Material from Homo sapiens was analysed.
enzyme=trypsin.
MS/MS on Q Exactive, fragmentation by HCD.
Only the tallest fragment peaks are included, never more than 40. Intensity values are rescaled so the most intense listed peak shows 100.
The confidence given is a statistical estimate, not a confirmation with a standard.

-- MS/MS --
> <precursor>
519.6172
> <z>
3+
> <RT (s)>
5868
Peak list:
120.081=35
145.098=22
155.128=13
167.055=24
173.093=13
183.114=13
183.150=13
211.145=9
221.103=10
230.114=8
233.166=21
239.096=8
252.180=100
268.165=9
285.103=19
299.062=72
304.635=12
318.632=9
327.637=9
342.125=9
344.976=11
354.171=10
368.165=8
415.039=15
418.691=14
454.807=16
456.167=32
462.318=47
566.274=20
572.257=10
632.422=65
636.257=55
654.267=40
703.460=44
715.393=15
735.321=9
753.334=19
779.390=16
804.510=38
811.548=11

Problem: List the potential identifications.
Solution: M(ox)HGGGPTVTAGLPLPK(+8), confident, 98%

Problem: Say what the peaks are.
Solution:
mz,ion
155.128,y1
252.180,y2
462.318,y4
632.422,y6
703.460,y7
804.510,y8
285.103,b2
342.125,b3
456.167,b5
654.267,b7
327.637,b7++
753.334,b8
221.103,b2-CH4SO
636.257,b7-H2O
318.632,b7-H2O++
735.321,b8-H2O
368.165,b8-H2O++
418.691,b9-H2O++
145.098,int(TA-CO)
173.093,int(TA)
183.150,int(LP-CO)
211.145,int(LP)
230.114,int(TAG)
268.165,int(GLP)

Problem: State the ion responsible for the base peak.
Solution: m/z 252.180 represents y2, namely the last 2 residues (PK), charge 1+.